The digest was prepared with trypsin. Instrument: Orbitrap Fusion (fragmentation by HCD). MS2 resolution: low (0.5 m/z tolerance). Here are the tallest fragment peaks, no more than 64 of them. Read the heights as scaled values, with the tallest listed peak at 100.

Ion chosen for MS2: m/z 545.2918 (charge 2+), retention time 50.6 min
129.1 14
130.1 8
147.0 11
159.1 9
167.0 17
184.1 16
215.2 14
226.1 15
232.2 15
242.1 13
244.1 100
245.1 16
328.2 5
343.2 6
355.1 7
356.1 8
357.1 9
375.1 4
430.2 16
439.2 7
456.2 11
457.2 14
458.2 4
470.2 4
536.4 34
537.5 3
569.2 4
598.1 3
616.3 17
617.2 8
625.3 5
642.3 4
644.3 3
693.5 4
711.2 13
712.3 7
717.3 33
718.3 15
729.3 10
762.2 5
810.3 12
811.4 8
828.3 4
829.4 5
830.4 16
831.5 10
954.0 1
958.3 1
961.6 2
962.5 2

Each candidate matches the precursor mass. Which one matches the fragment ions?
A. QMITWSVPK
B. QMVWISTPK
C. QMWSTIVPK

QMITWSVPK (A).

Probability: 99%
Ion assignments: 147.0: y1, 244.1: y2, 343.2: y3, 430.2: y4, 616.3: y5, 717.3: y6, 830.4: y7, 961.6: y8, 129.1: y1-H2O, 226.1: y2-H2O, 242.1: b2-H2O, 355.1: b3-H2O, 356.1: b3-NH3, 456.2: b4-H2O, 457.2: b4-NH3, 642.3: b5-H2O, 729.3: b6-H2O, 828.3: b7-H2O, 829.4: b7-NH3, 232.2: a2, 536.4: parent-H2O^2, 159.1: imm. W, 458.2: b4-NH3 M+1, 617.2: y5 M+1, 718.3: y6 M+1, 831.5: y7 M+1